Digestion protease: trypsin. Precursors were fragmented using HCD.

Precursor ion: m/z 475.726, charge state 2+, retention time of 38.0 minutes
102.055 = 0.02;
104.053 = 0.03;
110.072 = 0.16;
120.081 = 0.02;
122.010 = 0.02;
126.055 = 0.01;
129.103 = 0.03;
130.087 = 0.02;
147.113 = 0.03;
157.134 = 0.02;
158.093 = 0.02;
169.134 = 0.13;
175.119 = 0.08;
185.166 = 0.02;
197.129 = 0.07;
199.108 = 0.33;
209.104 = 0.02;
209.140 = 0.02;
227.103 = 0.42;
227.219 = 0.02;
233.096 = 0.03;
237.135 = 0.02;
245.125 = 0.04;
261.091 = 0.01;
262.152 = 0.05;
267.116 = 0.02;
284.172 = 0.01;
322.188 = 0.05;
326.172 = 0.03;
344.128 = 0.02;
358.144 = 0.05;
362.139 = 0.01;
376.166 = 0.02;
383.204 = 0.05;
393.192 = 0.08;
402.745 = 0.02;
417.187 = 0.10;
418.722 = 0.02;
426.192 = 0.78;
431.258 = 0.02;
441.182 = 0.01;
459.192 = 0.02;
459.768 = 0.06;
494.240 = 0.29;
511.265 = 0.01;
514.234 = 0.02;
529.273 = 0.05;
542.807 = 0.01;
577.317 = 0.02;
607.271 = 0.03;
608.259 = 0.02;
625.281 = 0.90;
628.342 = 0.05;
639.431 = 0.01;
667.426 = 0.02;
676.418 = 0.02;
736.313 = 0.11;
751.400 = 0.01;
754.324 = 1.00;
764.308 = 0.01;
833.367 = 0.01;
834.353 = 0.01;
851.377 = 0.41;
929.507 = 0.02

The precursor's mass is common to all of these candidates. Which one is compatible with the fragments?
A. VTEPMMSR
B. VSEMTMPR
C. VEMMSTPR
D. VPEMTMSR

Option: D; peptide: VPEMTMSR.

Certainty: high
Labelled peaks: {"y1": 175.119, "y2": 262.152, "y3": 393.192, "y4": 494.240, "y5": 625.281, "y6": 754.324, "y7": 851.377, "y7^2+": 426.192, "b2": 197.129, "b3": 326.172, "y1-NH3": 158.093, "y2-NH3": 245.125, "y3-NH3": 376.166, "y5-H2O": 607.271, "y5-NH3": 608.259, "y6-H2O": 736.313, "y7-H2O": 833.367, "y7-NH3": 834.353, "y7-H2O^2+": 417.187, "a2": 169.134, "PE-CO internal": 199.108, "PE internal": 227.103, "MT internal": 233.096, "EM internal": 261.091, "EMT-H2O internal": 344.128, "PEM internal": 358.144, "EMT internal": 362.139, "PEMT internal": 459.192, "Imm-E": 102.055, "Imm-M": 104.053}